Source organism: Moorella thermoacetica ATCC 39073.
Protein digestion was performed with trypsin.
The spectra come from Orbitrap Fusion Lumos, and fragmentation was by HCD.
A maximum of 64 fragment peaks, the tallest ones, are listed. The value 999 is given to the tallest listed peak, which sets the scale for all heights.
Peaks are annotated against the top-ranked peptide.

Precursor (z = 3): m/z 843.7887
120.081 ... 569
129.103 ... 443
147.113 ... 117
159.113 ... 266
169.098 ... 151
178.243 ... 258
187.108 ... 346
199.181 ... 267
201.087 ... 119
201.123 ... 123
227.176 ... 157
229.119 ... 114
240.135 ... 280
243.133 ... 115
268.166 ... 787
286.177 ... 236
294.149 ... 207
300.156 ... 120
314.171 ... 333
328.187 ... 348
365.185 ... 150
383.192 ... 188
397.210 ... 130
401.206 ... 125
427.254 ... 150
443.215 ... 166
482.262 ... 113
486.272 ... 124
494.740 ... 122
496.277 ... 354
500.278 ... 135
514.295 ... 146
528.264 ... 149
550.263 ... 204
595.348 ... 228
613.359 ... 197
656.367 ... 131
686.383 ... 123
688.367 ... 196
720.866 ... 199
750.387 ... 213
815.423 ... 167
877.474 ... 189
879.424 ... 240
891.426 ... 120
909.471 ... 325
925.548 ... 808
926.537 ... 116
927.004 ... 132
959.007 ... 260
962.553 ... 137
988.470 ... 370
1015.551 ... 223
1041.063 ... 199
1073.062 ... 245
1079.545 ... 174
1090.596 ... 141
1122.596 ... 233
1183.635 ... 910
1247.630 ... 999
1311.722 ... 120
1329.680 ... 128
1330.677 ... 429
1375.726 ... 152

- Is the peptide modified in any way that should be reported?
  Yes, the peptide is modified: oxidation on M23.

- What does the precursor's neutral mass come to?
  With 1.00728 as the proton mass, (m/z − 1.00728) × 3 = 2528.344 Da.

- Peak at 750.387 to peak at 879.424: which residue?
  The spacing comes out at 129.037. That corresponds to glutamate (E), residue mass 129.043.

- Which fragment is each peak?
  147.113  y1 +K
294.149  y2 +M[+15.9949]
365.185  y3 +A
550.263  y5 +NA
750.387  y7 +SI
879.424  y8 +E
1079.545  y10 +TV
1247.630  y12 +PA
1375.726  y13 +K
688.367  y13++
909.471  y17++
959.007  y18++ +V
1015.551  y19++ +L
1073.062  y20++ +D
1122.596  y21++ +V
187.108  b2 +VS
286.177  b3 +V
500.278  b5 +VD
613.359  b6 +L
129.103  y1-H2O
686.383  y7-CH4SO
815.423  y8-CH4SO
1183.635  y12-CH4SO
1311.722  y13-CH4SO
656.367  y13-CH4SO++
877.474  y17-CH4SO++
927.004  y18-CH4SO++
1041.063  y20-CH4SO++
1090.596  y21-CH4SO++
169.098  b2-H2O
268.166  b3-H2O
482.262  b5-H2O
595.348  b6-H2O
159.113  a2
201.087  int AE
201.123  int TV
229.119  int DL
243.133  int EL
300.156  int VAE
314.171  int VVD
328.187  int VDL
401.206  int SVVD
427.254  int VVDL
443.215  int AELE

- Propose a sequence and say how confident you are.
  - VSVVDLVAELEKPATVESINAAM[+15.9949]K: 99%

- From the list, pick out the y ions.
  y1, y2, y3, y5, y7, y8, y10, y12, y13, y17, y18, y19, y20 and y21.

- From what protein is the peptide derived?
  Glyceraldehyde-3-phosphate dehydrogenase (Moth_0262, Q2RLU2), residues 239 to 262.